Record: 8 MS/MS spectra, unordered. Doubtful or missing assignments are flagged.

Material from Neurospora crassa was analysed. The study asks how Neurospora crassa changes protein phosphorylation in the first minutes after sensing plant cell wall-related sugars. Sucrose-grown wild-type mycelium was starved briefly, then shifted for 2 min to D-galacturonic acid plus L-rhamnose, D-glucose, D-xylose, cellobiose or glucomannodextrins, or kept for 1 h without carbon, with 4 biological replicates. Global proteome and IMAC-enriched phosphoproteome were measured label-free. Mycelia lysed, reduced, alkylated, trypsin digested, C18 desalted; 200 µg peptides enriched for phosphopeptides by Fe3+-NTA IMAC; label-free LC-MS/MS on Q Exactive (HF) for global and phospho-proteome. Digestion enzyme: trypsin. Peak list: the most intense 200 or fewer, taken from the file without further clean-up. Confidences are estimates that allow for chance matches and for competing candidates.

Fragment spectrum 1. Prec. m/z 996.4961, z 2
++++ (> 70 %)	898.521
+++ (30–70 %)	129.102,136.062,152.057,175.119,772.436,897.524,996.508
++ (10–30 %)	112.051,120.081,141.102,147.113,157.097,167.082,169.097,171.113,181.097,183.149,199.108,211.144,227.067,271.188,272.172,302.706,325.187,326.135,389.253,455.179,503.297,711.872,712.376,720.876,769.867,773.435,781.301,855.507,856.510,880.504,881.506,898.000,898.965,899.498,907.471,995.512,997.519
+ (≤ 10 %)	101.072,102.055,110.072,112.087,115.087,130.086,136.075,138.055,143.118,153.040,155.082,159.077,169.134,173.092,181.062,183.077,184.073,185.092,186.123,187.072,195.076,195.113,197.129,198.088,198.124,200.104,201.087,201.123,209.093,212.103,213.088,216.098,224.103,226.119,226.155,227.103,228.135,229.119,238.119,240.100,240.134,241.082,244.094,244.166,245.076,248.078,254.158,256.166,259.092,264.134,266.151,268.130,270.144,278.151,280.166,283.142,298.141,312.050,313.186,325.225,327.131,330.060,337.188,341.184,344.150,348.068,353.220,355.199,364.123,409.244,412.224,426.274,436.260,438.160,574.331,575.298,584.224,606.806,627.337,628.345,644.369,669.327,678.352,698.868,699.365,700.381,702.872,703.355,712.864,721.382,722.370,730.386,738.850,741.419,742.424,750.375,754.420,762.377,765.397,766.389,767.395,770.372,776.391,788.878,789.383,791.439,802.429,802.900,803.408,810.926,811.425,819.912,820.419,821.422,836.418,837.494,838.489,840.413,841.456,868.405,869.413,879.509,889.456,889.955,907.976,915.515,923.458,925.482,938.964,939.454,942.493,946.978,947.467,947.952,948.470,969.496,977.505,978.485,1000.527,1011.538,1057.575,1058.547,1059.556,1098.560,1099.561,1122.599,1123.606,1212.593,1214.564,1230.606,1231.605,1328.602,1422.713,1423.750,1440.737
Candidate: VGVPTPINSSTS[Phospho]PTANGGKK
Reliability: 50%
Alternatives: VGVPTPINSST[Phospho]SPTANGGKK [15%]; VGVPTPINS[Phospho]STSPTANGGKK [10%]; VGVPTPINSS[Phospho]TSPTANGGKK [10%]
These differ only in where the modification sits.
Protein: Protein phosphatase PP2A regulatory subunit B (rgb-1, V5IPN6)
Fragment annotation for the leading candidate: 129.102 (a2) | 130.086 (y1-NH3) | 147.113 (y1) | 157.097 (b2) | 256.166 (b3) | 325.225 (a4) | 353.220 (b4) | 389.253 (y4) | 436.260 (b5-H2O) | 503.297 (y5) | 574.331 (y6) | 720.876 (y15-H3PO4(2+)) | 721.382 (y15-H3PO4(2+) isotope) | 754.420 (y8-H2O) | 769.867 (y15(2+)) | 770.372 (y15(2+) isotope) | 772.436 (y8) | 773.435 (y8 isotope) | 841.456 (y9-H3PO4) | 923.458 (b19(2+)) | 942.493 (y10-H3PO4) | 946.978 (y19(2+)) | 1122.599 (b12-H3PO4) | 1123.606 (b12-H3PO4 isotope) | 1214.564 (y12) | 1230.606 (y13-H3PO4) | 1231.605 (y13-H3PO4 isotope) | 1328.602 (y13) | 1440.737 (y15-H3PO4)

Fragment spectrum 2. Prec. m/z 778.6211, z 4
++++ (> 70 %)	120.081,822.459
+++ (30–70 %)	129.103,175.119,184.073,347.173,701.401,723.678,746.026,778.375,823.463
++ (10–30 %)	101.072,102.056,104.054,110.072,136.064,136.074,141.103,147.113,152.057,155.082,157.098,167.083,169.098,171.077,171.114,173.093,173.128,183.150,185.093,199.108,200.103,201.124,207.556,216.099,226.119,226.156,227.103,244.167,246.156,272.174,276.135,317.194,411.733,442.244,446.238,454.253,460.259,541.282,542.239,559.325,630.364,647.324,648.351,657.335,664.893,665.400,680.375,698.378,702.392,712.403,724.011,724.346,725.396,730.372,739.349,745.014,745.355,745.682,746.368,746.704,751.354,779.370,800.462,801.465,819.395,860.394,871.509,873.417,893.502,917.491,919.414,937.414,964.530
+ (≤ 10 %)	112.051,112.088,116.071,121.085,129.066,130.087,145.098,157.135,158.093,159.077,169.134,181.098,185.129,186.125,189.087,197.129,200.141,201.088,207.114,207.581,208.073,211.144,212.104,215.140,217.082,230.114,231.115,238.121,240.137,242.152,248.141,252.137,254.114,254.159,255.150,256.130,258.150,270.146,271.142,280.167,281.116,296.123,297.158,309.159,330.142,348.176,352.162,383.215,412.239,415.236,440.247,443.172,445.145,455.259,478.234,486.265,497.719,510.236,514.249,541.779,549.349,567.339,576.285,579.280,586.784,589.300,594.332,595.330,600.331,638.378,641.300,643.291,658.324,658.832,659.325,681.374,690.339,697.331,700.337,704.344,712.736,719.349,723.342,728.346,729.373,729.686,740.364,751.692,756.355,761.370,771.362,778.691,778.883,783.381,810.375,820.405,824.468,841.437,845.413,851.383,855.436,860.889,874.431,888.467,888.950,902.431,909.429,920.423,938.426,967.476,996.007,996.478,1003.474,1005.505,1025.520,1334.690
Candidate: KTMM[Oxidation]DGGSLPSPTY[Phospho]TATIAQAAPSAIAAHR
Reliability: 20%
Alternatives: KTMM[Oxidation]DGGSLPSPTYTAT[Phospho]IAQAAPSAIAAHR [15%]; KTMM[Oxidation]DGGSLPS[Phospho]PTYTATIAQAAPSAIAAHR [15%]; none of these [50%]
These differ only in where the modification sits.
Fragment annotation for the leading candidate: 101.072 (imm(Q)) | 104.054 (imm(M)) | 110.072 (imm(H)) | 112.088 (imm(R-NH3)) | 136.074 (imm(Y)) | 158.093 (y1-NH3) | 175.119 (y1) | 181.098 (b3(2+)) | 238.121 (APS-H2O internal) | 256.130 (APS internal) | 271.142 (AQA internal) | 383.215 (y3) | 411.733 (y8(2+)) | 454.253 (y4) | 455.259 (y4 isotope) | 567.339 (y5) | 638.378 (y6) | 680.375 (y14-H2O(2+)) | 822.459 (y8) | 823.463 (y8 isotope) | 824.468 (y8 2nd isotope) | 873.417 (b9-CH4SO) | 893.502 (y9) | 937.414 (b9) | 964.530 (y10)

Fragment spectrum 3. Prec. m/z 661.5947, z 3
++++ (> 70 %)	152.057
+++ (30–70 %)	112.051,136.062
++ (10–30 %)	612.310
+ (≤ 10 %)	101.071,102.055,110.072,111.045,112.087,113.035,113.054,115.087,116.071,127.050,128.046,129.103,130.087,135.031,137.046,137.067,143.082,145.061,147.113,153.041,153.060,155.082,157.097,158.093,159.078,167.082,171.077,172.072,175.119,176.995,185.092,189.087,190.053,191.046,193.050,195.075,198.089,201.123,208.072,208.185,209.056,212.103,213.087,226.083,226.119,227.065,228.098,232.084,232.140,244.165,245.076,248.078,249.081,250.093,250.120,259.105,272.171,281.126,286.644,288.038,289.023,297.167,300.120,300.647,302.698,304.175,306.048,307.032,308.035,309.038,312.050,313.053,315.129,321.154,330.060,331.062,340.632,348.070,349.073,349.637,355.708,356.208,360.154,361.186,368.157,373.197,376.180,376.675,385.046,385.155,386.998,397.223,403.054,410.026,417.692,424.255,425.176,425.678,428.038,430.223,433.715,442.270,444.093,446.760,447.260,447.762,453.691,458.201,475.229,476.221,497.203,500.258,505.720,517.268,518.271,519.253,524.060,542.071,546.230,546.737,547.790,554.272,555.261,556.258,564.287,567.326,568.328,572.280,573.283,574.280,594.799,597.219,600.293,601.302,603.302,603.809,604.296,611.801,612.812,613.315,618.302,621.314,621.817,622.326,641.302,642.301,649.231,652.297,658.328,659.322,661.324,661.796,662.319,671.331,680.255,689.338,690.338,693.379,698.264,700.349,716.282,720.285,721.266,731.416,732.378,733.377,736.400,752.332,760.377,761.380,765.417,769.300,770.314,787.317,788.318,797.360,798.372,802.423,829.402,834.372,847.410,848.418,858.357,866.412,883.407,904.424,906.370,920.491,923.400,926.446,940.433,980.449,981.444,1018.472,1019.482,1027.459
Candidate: RFS[Phospho]GSTAASGNQS[Phospho]PNGER
Reliability: 55%
Alternatives: RFSGS[Phospho]TAASGNQS[Phospho]PNGER [25%]; RFSGST[Phospho]AASGNQS[Phospho]PNGER [5%]
These differ only in where the modification sits.
Protein: Inositol hexakisphosphate and diphosphoinositol-pentakisphosphate kinase (NCU07010, V5IPD8)
Fragment annotation for the leading candidate: 101.071 (imm(Q)) | 102.055 (imm(E)) | 112.087 (imm(R-NH3)) | 158.093 (y1-NH3) | 175.119 (y1) | 286.644 (y5(2+)) | 304.175 (b2) | 321.154 (y6-H3PO4(2+)) | 349.637 (b6-H2O(2+)) | 361.186 (y3) | 373.197 (b3-H3PO4) | 385.155 (b7-H2O(2+)) | 425.176 (y7-H2O(2+)) | 425.678 (y7-H2O(2+) isotope) | 430.223 (b4-H3PO4) | 458.201 (y4-NH3) | 475.229 (y4) | 554.272 (y5-H2O) | 555.261 (y5-NH3) | 572.280 (y5) | 573.283 (y5 isotope) | 597.219 (b5-H2O) | 618.302 (b6-H3PO4) | 641.302 (y6-H3PO4) | 642.301 (y6-H3PO4 isotope) | 689.338 (b7-H3PO4) | 690.338 (b7-H3PO4 isotope) | 698.264 (b6-H2O) | 716.282 (b6) | 721.266 (y6-H2O) | 760.377 (b8-H3PO4) | 761.380 (b8-H3PO4 isotope) | 769.300 (b7-H2O) | 787.317 (b7) | 788.318 (b7 isotope) | 847.410 (b9-H3PO4) | 848.418 (b9-H3PO4 isotope) | 858.357 (b8) | 883.407 (y8-H3PO4) | 904.424 (b10-H3PO4) | 940.433 (y9-H3PO4) | 1018.472 (b11-H3PO4) | 1019.482 (b11-H3PO4 isotope) | 1027.459 (y10-H3PO4)

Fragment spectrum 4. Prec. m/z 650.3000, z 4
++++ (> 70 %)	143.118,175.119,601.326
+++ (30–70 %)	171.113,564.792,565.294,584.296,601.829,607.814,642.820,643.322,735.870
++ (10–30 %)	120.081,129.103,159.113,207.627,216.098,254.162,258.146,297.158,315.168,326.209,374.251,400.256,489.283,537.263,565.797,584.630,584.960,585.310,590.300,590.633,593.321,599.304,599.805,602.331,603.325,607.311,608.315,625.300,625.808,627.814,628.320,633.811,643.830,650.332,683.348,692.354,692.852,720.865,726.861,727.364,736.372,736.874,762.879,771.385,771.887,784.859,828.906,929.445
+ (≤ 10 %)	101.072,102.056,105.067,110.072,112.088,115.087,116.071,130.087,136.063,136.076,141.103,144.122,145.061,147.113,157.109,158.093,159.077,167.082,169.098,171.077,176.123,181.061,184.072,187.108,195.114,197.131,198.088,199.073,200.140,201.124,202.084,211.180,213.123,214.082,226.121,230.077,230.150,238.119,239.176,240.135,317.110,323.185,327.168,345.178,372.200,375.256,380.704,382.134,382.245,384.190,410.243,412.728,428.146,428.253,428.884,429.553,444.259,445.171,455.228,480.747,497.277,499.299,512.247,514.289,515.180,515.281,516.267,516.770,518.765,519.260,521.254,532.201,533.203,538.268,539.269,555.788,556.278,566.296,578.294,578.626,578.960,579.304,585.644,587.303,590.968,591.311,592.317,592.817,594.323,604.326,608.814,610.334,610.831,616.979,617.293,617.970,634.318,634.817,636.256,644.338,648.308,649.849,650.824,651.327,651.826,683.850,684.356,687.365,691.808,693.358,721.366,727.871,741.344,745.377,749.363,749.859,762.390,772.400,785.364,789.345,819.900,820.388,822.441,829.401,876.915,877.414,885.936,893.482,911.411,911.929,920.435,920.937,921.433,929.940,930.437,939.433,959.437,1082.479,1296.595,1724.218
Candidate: GLSGLSQSNDASVSS[Phospho]PAAERDDAKR
Reliability: 98%
Intensity explained: 49%
Protein: Translation initiation factor 4E (NCU03717, Q7S7Y2)
Fragment annotation: 101.072 (imm(Q)) | 102.056 (imm(E)) | 112.088 (imm(R-NH3)) | 141.103 (PA-CO internal) | 143.118 (a2) | 144.122 (a2 isotope) | 145.061 (SG internal) | 157.109 (y1-H2O) | 158.093 (y1-NH3) | 159.077 (AS internal) | 159.113 (SV-CO internal) | 169.098 (PA internal) | 171.113 (b2) | 175.119 (y1) | 176.123 (y1 isotope) | 184.072 (SN-H2O internal) | 187.108 (SV internal) | 198.088 (SQ-H2O internal) | 200.140 (AK internal) | 201.124 (LS internal) | 202.084 (SN internal) | 216.098 (SQ internal) | 230.077 (ND internal) | 230.150 (a3) | 240.135 (b3-H2O) | 258.146 (b3) | 297.158 (y7(3+)) | 315.168 (b4) | 317.110 (SND internal) | 345.178 (SGLS internal) | 372.200 (y6-NH3(2+)) | 374.251 (y3) | 375.256 (y3 isotope) | 380.704 (y6(2+)) | 400.256 (a5) | 410.243 (b5-H2O) | 428.253 (b5) | 445.171 (QSND internal) | 480.747 (y8(2+)) | 489.283 (y4) | 497.277 (b6-H2O) | 515.281 (b6) | 516.267 (y9(2+)) | 516.770 (y9(2+) isotope) | 555.788 (y10-H2O(2+)) | 556.278 (y10-NH3(2+)) | 564.792 (y10(2+)) | 565.294 (y10(2+) isotope) | 565.797 (y10(2+) 2nd isotope) | 566.296 (y10(2+) 3rd isotope) | 599.304 (y11-H3PO4(2+)) | 599.805 (y11-H3PO4(2+) isotope) | 642.820 (y12-H3PO4(2+)) | 643.322 (y12-H3PO4(2+) isotope) | 691.808 (y12(2+)) | 692.354 (y13-H3PO4(2+)) | 692.852 (y13-H3PO4(2+) isotope) | 693.358 (y13-H3PO4(2+) 2nd isotope) | 735.870 (y14-H3PO4(2+)) | 736.372 (y14-H3PO4(2+) isotope) | 736.874 (y14-H3PO4(2+) 2nd isotope) | 741.344 (y13(2+)) | 771.385 (y15-H3PO4(2+)) | 771.887 (y15-H3PO4(2+) isotope) | 784.859 (y14(2+)) | 785.364 (y14(2+) isotope) | 820.388 (y15(2+)) | 828.906 (y16-H3PO4(2+)) | 829.401 (y16-H3PO4(2+) isotope) | 885.936 (y17-H3PO4(2+)) | 929.445 (y18-H3PO4(2+)) | 929.940 (y18-H3PO4(2+) isotope) | 930.437 (y18-H3PO4(2+) 2nd isotope) | 959.437 (b10)

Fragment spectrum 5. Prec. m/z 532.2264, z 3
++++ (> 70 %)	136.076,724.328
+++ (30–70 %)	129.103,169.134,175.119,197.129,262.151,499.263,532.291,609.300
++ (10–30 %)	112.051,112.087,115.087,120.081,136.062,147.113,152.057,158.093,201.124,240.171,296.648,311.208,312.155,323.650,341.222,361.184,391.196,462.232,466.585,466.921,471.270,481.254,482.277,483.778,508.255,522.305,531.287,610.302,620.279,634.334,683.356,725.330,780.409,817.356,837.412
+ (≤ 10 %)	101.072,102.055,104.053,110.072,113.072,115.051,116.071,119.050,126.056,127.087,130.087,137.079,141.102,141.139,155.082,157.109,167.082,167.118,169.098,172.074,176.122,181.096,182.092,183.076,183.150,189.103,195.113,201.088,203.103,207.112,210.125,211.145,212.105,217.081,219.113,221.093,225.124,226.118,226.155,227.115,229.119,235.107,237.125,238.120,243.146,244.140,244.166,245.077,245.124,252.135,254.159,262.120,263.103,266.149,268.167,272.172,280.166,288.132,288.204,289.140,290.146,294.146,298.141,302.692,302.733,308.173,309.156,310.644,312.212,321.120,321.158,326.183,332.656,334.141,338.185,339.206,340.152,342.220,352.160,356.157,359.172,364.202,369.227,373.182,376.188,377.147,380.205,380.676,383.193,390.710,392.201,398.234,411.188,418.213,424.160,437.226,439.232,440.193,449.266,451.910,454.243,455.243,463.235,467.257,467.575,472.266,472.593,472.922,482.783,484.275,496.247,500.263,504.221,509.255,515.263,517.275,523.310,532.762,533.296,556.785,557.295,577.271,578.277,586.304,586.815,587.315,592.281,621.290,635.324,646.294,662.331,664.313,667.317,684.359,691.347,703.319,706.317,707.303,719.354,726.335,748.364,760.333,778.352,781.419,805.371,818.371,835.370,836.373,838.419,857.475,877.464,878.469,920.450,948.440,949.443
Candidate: RGPSTYGGGSS[Phospho]FADR
Reliability: 60%
Alternatives: RGPSTYGGGS[Phospho]SFADR [35%]
These differ only in where the modification sits.
Protein: Translation initiation factor 4B (NCU00457, Q7RXY7)
Fragment annotation for the leading candidate: 112.087 (imm(R-NH3)) | 120.081 (imm(F)) | 136.076 (imm(Y)) | 137.079 (imm(Y) isotope) | 157.109 (y1-H2O) | 158.093 (y1-NH3) | 172.074 (GGG internal) | 175.119 (y1) | 176.122 (y1 isotope) | 181.096 (y3(2+)) | 289.140 (y5-H3PO4(2+)) | 290.146 (y2) | 332.656 (y6-H3PO4(2+)) | 334.141 (FAD internal) | 361.184 (y3) | 380.205 (b4-H2O) | 471.270 (a5) | 481.254 (b5-H2O) | 499.263 (b5) | 500.263 (b5 isotope) | 508.255 (y4) | 509.255 (y4 isotope) | 577.271 (y5-H3PO4) | 578.277 (y5-H3PO4 isotope) | 634.334 (a6) | 662.331 (b6) | 664.313 (y6-H3PO4) | 719.354 (b7) | 778.352 (y8-H3PO4) | 835.370 (y9-H3PO4) | 836.373 (y9-H3PO4 isotope)

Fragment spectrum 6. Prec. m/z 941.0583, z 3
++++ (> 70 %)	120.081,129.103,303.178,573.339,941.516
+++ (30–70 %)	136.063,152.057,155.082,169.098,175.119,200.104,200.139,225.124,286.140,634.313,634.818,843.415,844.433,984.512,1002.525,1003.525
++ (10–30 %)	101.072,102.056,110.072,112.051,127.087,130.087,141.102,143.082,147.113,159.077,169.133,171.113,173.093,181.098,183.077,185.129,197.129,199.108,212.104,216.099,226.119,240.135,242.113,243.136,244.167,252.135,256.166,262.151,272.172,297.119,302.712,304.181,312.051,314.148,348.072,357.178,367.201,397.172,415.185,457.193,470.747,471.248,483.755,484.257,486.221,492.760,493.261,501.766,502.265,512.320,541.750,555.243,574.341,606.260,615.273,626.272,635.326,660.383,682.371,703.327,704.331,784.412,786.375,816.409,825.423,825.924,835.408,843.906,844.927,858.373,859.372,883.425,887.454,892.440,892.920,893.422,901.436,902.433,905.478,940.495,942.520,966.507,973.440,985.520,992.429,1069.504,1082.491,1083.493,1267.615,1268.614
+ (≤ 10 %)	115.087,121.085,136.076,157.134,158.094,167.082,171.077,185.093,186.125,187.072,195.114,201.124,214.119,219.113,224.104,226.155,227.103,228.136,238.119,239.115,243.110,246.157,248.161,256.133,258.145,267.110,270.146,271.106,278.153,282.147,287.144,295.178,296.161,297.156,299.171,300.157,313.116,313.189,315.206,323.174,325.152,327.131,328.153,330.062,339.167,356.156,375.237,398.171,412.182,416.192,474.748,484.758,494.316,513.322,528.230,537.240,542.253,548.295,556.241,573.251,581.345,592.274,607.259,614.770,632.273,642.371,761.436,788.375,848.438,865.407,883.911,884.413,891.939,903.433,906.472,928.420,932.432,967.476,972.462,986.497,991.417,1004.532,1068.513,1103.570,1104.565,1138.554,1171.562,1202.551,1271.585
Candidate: AQNTGTSTGSFGSGSFAT[Phospho]PGSTS[Phospho]PTLSR
Reliability: 30%
Alternatives: AQNTGTS[Phospho]TGSFGSGSFATPGSTS[Phospho]PTLSR [5%]; AQNTGT[Phospho]STGSFGSGSFATPGSTS[Phospho]PTLSR [5%]; AQNTGTSTGSFGSGS[Phospho]FATPGSTS[Phospho]PTLSR [5%]; none of these [55%]
These differ only in where the modification sits.
Fragment annotation for the leading candidate: 101.072 (imm(Q)) | 120.081 (imm(F)) | 121.085 (imm(F) isotope) | 158.094 (y1-NH3) | 175.119 (y1) | 183.077 (b2-NH3) | 200.104 (b2) | 224.104 (PGS-H2O internal) | 242.113 (PGS internal) | 262.151 (y2) | 297.119 (b3-NH3) | 314.148 (b3) | 375.237 (y3) | 492.760 (y10-H3PO4(2+)) | 493.261 (y10-H3PO4(2+) isotope) | 541.750 (y10(2+)) | 542.253 (y10(2+) isotope) | 573.339 (y5) | 574.341 (y5 isotope) | 887.454 (y9-H3PO4) | 928.420 (y8) | 984.512 (y10-H3PO4) | 985.520 (y10-H3PO4 isotope) | 1082.491 (y10) | 1083.493 (y10 isotope)

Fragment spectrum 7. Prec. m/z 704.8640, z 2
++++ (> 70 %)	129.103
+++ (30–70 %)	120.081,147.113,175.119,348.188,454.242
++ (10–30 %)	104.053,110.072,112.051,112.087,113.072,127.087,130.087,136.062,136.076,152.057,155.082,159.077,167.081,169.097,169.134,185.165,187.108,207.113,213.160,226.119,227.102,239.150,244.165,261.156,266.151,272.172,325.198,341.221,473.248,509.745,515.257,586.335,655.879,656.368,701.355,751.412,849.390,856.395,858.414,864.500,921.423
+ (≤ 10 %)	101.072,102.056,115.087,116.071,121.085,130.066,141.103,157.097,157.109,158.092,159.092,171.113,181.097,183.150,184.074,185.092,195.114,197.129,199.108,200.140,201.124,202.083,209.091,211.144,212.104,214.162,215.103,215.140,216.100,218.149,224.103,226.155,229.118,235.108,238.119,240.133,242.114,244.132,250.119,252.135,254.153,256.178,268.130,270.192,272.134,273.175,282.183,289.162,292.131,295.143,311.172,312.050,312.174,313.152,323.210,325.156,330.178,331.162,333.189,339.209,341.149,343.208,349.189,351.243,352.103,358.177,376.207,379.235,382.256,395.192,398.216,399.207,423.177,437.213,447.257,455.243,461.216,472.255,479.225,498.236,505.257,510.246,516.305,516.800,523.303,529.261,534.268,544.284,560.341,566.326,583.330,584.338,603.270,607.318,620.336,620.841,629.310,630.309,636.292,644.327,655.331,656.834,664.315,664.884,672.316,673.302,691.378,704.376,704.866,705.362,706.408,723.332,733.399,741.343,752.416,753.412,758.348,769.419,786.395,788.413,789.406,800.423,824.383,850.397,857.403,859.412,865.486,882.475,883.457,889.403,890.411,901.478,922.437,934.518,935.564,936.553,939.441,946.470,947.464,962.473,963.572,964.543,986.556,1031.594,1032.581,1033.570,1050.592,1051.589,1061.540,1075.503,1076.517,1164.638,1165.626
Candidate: VRS[Phospho]PTLDLVSNK
Reliability: 98%
Intensity explained: 27%
Protein: Serine/threonine-protein kinase ppk6 (NCU16646, U9W2X2)
Fragment annotation: 112.087 (imm(R-NH3)) | 129.103 (y1-H2O) | 130.087 (y1-NH3) | 147.113 (y1) | 239.150 (b2-NH3) | 244.132 (y2-NH3) | 256.178 (b2) | 261.156 (y2) | 325.198 (b3-H3PO4) | 330.178 (y3-H2O) | 331.162 (y3-NH3) | 348.188 (y3) | 349.189 (y3 isotope) | 376.207 (b7-H3PO4(2+)) | 423.177 (b3) | 447.257 (y4) | 523.303 (b5-H3PO4) | 560.341 (y5) | 603.270 (b5-H2O) | 655.331 (y11(2+)) | 655.879 (precursor-H3PO4(2+)) | 704.866 (precursor(2+)) | 705.362 (precursor(2+) isotope) | 751.412 (b7-H3PO4) | 752.416 (b7-H3PO4 isotope) | 849.390 (b7) | 850.397 (b7 isotope) | 864.500 (b8-H3PO4) | 962.473 (b8) | 963.572 (b9-H3PO4) | 986.556 (y9) | 1050.592 (b10-H3PO4) | 1051.589 (b10-H3PO4 isotope) | 1061.540 (b9) | 1164.638 (b11-H3PO4)

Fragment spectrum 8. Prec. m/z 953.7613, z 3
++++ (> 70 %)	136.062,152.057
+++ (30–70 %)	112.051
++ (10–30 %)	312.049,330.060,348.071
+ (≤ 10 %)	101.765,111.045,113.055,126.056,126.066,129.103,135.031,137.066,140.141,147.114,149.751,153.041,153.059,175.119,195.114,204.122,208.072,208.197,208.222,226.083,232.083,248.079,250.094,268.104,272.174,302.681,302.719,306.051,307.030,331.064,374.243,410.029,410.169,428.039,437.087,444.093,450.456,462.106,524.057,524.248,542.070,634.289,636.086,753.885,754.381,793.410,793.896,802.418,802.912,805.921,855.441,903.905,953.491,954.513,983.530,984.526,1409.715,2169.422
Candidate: T[Phospho]M[Oxidation]THTATSNTNPPPSNQPQQQQGGIK
Reliability: 15%
Alternatives: TM[Oxidation]THT[Phospho]ATSNTNPPPSNQPQQQQGGIK [10%]; TM[Oxidation]THTATSNT[Phospho]NPPPSNQPQQQQGGIK [10%]; TM[Oxidation]THTATS[Phospho]NTNPPPSNQPQQQQGGIK [10%]; none of these [55%]
These differ only in where the modification sits.
Fragment annotation for the leading candidate: 129.103 (y1-H2O) | 147.114 (y1) | 374.243 (y4) | 753.885 (y14(2+)) | 754.381 (y14(2+) isotope) | 793.410 (y15-H2O(2+)) | 793.896 (y15-NH3(2+)) | 802.418 (y15(2+)) | 983.530 (y9) | 984.526 (y9 isotope) | 1409.715 (y13)